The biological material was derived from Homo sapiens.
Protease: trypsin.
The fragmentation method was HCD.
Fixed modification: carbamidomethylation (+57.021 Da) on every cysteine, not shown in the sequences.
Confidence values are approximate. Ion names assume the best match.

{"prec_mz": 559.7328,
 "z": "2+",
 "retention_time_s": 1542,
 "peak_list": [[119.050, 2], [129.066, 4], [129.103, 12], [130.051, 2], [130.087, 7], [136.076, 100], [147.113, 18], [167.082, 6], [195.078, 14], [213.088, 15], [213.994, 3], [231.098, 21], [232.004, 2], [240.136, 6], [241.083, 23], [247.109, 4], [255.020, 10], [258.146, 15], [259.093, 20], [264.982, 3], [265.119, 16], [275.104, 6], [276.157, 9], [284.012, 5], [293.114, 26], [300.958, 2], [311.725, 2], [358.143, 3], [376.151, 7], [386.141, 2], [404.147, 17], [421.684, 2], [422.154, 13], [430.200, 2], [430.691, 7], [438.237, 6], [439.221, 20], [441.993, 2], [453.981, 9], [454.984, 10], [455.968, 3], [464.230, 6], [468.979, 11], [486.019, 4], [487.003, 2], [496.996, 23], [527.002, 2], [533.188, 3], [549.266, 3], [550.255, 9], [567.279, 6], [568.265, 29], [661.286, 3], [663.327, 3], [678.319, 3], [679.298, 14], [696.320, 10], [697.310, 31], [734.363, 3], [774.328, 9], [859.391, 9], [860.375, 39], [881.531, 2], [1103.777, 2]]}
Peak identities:
* 136.076 = imm. Y
* 860.375 = y6
* 697.310 = y5
* 568.265 = y4
* 293.114 = internal-EY
* 241.083 = b2-H2O
* 231.098 = a2
* 259.093 = b2
* 439.221 = y3
* 147.113 = y1
* 404.147 = b3-H2O
* 265.119 = internal-EY-CO
* 258.146 = y2-H2O
* 679.298 = y5-H2O
* 422.154 = b3
* 129.103 = y1-H2O
* 276.157 = y2
* 550.255 = y4-H2O
* 130.087 = y1-NH3
* 430.691 = y6++
* 275.104 = internal-EY-H2O
* 533.188 = b4-H2O
* 421.684 = y6-H2O++
Leading candidate: EEYEEYQ[+0.9840]K
Probability correct: 0.99
Alternative assignments: none found
Calculated monoisotopic mass: 1117.4452 Da
Mass error: +5.3 ppm
Backbone bonds with an ion: 6 of 7
Residues the ladder does not order: none